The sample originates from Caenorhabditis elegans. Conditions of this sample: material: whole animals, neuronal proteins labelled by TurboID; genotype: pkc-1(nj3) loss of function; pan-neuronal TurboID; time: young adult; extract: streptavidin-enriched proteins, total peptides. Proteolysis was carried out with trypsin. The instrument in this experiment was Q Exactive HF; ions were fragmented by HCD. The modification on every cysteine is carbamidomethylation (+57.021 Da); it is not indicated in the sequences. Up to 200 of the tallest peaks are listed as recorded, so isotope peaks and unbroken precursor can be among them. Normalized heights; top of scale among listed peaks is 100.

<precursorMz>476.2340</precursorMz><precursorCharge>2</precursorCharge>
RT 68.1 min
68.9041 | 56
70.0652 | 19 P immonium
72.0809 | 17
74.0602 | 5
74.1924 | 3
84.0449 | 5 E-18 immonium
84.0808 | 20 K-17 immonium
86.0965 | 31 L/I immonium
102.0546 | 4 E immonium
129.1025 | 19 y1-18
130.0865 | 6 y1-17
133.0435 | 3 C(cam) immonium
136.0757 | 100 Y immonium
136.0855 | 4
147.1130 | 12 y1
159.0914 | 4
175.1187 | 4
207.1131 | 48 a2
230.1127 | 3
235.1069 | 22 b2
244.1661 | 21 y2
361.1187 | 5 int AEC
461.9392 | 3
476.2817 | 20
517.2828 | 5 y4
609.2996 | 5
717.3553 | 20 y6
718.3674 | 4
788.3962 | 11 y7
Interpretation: YAAECLPK
Conf.: secure
Modifications: only the fixed ones | Elemental formula: C42H66N10O13S | Calculated mass: 950.4532 Da | Error: +0.3 ppm | Matched intensity: 73% | Bond coverage: 5 of 7 | Protein: NADH dehydrogenase [ubiquinone] iron-sulfur protein 3, mitochondrial (nuo-2, Q86NC2) | Order not fixed by the main ion series: A3-E4, C5-L6